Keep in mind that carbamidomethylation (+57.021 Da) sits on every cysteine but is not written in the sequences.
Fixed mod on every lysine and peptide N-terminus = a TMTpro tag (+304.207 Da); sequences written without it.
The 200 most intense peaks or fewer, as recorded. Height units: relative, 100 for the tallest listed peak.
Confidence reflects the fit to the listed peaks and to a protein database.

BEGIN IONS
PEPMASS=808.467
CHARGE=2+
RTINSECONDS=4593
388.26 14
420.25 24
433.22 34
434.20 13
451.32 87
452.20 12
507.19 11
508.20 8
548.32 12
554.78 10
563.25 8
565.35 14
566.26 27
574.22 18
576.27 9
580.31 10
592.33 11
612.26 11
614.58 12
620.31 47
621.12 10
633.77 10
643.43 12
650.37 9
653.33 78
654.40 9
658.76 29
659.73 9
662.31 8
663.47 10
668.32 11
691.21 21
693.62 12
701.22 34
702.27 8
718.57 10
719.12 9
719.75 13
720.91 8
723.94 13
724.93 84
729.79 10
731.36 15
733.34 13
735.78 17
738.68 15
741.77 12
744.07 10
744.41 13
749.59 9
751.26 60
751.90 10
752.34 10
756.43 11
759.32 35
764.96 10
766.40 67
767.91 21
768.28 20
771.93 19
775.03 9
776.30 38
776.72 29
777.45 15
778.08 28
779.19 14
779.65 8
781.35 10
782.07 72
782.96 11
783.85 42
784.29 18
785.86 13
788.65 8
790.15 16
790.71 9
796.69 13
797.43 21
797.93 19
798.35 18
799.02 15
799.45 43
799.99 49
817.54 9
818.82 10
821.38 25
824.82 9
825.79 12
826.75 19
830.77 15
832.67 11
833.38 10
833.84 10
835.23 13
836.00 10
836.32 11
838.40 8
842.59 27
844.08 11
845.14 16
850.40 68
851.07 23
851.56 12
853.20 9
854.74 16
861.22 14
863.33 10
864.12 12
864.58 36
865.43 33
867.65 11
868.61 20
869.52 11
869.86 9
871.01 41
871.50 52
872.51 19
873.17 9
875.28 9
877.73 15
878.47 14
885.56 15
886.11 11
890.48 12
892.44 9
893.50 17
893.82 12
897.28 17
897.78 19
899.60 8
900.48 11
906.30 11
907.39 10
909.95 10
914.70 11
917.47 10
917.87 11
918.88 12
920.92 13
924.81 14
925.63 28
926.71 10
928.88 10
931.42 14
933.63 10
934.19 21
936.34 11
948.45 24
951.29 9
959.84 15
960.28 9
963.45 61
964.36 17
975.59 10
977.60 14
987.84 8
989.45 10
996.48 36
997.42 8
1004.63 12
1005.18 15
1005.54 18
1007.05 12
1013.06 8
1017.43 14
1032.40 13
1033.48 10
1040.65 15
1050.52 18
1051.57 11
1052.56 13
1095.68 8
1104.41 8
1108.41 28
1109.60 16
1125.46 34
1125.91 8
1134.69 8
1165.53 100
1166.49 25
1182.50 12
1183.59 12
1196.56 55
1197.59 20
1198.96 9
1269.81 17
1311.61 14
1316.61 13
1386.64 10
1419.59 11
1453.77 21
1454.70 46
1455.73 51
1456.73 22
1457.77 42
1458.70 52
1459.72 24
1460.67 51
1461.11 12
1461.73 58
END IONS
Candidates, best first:
#1 DSIMVLSDK (very strong)
Elemental formula: C58[13C]14H124N12[15N]4O22S
Matched intensity: 26%
Cleavages seen: 8 of 8
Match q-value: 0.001
Neutral mass: 1614.919 Da
Residues whose order the peaks leave open: none
Peak assignments: 1165.53 b8+, 451.32 y1+, 653.33 y3+, 850.40 b5+, 766.40 y4+, 963.45 b6+, 751.26 b4+, 1196.56 y8+, 620.31 b3+, 799.45 p-H2O++, 996.48 y6+, 433.22 y1-H2O+ or y5++, 865.43 y5+, 566.26 y2+, 1166.49 b8+ 13C, 420.25 b1+, 1197.59 y8+ 13C, 1050.52 b7+, 964.36 b6+ 13C, 1109.60 y7+, 733.34 b4-H2O+, 452.20 y1+ 13C, 592.33 a3+, 1051.57 b7+ 13C, 507.19 b2+, 621.12 b3+ 13C, 654.40 y3+ 13C, 997.42 y6+ 13C

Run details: Sample species: Macaca mulatta. Adult male rhesus macaques consumed daily THC edibles with stepwise dose increases, then stopped THC; each animal served as its own control. Seminal fluid was sampled before THC, at moderate and heavy THC doses, and after discontinuation, and compared by TMT quantitative proteomics. Experimental condition: run type: fraction series; material: seminal fluid; mixed conditions: pre-THC, moderate THC, heavy THC and post-discontinuation samples plus pooled reference. Proteins were subjected to digestion with trypsin. The mass spectrometer was Orbitrap Fusion. Fragment m/z values are accurate only to about 0.5.